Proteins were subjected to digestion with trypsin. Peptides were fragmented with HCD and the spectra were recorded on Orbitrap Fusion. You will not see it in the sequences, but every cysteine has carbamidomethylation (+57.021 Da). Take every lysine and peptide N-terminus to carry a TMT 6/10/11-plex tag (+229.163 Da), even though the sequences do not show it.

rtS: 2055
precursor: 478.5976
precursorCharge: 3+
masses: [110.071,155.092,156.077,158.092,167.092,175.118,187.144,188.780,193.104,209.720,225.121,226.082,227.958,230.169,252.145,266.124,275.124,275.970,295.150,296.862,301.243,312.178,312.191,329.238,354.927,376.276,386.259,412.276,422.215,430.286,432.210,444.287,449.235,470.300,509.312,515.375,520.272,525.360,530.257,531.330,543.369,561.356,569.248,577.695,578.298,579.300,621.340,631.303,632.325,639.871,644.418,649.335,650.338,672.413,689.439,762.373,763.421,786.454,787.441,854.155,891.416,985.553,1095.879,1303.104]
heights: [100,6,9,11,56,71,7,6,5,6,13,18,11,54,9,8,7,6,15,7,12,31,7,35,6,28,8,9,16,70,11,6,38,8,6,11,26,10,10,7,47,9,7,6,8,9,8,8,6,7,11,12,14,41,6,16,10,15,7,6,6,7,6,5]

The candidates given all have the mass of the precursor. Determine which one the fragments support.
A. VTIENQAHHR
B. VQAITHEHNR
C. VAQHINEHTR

Candidate A, VTIENQAHHR. How many b and y ions does each candidate match? 13 for A, 2 for B and 2 for C.

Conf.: firm, 99%
Annotation:
immonium H 110.071
y(1) 175.118
b(2) 430.286
whole tag 230.169
b(3) 543.369
b(4) 672.413
y(3) 449.235
b(1) 329.238
y(2) 312.178
y(4) 520.272
y(6) 762.373
y(2)-NH3 295.150
b(5) 786.454
y(3)²⁺ 225.121
a(1) 301.243
a(3) 515.375
y(1)-NH3 158.092
a(4) 644.418
y(3)-NH3 432.210
b(3)-H2O 525.360
b(2)-H2O 412.276
y(5)-NH3 631.303
b(7) 985.553
internal-HH 275.124
y(7) 891.416